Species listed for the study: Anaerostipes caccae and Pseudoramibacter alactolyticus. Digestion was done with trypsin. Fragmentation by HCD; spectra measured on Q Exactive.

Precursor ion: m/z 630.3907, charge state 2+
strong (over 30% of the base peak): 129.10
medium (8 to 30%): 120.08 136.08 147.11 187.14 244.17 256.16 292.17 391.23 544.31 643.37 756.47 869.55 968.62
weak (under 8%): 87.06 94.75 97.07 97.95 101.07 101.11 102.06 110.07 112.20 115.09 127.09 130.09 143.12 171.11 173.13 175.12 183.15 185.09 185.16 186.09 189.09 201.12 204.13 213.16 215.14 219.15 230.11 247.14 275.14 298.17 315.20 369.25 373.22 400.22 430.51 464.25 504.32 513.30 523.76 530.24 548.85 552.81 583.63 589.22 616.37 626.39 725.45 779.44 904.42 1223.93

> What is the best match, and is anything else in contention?
YKVILVTQAPK (firm)

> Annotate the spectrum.
129.10 -> y1-H2O; 968.62 -> y9; 869.55 -> y8; 292.17 -> b2; 136.08 -> Y immonium; 756.47 -> y7; 244.17 -> y2; 544.31 -> y5; 147.11 -> y1; 391.23 -> b3; 643.37 -> y6; 373.22 -> b3-H2O; 548.85 -> y10^2+; 101.07 -> Q immonium; 213.16 -> VI internal; 185.16 -> VI-CO internal; 275.14 -> b2-NH3; 173.13 -> VT-CO internal; 201.12 -> VT internal; 230.11 -> TQ internal; 130.09 -> y1-NH3; 400.22 -> VTQA internal; 504.32 -> b4; 315.20 -> y3; 101.11 -> K immonium; 298.17 -> y3-NH3

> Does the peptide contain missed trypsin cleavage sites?
Missed cleavages: 1; C-terminal to K2.

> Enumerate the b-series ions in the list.
b2, b3 and b4.

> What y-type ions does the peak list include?
y1, y2, y3, y5, y6, y7, y8, y9 and y10.

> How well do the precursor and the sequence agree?
theoretical_mz=630.3897; error=+1.5 ppm.